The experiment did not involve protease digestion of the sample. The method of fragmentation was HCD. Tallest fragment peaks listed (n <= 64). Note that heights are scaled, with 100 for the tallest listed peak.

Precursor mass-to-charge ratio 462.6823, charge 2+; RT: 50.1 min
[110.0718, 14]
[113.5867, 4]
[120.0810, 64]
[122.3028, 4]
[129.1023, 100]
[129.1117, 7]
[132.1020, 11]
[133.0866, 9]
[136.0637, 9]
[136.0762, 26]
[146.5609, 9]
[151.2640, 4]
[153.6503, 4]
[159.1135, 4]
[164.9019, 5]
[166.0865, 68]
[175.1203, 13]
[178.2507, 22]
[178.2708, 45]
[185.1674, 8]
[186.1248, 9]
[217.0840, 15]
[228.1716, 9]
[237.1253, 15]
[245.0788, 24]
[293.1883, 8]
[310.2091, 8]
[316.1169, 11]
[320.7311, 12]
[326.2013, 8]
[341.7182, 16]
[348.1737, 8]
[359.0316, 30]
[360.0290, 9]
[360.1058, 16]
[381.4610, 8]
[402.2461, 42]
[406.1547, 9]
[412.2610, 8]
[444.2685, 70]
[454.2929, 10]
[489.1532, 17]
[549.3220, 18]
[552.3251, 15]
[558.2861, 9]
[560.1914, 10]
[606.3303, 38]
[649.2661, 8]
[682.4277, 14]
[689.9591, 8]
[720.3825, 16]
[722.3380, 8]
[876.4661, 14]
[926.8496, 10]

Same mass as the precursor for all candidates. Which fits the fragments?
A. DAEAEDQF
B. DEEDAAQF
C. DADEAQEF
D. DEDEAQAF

Answer: D
In terms of matched b and y ions, the counts are 2 for A, 4 for B, 1 for C and 6 for D.

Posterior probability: 0.99
Interpreted peaks: 166.0865 y(1), 237.1253 y(2), 245.0788 b(2), 360.1058 b(3), 489.1532 b(4), 560.1914 b(5), 217.0840 a(2), 316.1169 DEA internal, 120.0810 imm(F)